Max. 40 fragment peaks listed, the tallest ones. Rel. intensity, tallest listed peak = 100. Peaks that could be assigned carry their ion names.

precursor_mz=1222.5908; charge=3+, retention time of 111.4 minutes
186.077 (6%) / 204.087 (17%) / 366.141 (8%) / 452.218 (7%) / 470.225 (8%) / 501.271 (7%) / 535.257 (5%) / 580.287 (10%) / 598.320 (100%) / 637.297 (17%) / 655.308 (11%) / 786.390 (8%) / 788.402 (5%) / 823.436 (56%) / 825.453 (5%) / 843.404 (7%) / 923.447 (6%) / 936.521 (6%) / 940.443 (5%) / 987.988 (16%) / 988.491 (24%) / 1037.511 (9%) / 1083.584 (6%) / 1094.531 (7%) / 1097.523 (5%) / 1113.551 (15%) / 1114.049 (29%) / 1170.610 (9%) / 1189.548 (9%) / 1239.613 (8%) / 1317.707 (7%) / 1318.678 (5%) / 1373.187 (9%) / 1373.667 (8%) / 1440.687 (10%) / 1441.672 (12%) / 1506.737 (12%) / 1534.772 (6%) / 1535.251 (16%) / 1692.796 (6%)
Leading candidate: no peptide assigned
Precursor neutral mass: 3664.751 Da

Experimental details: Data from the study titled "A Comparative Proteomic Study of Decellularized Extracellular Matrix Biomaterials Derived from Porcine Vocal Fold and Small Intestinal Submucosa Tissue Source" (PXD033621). The sample was sourced from Sus scrofa. The study compares the proteomes of decellularized extracellular matrix (dECM) biomaterials from two porcine tissue sources. Native vocal fold tissue, vocal fold dECM, and a commercial small intestinal submucosa dECM were each analysed in six runs. Sample details: material: vocal fold; treatment: decellularized. Proteins were subjected to digestion with trypsin. The instrument used was Orbitrap Fusion.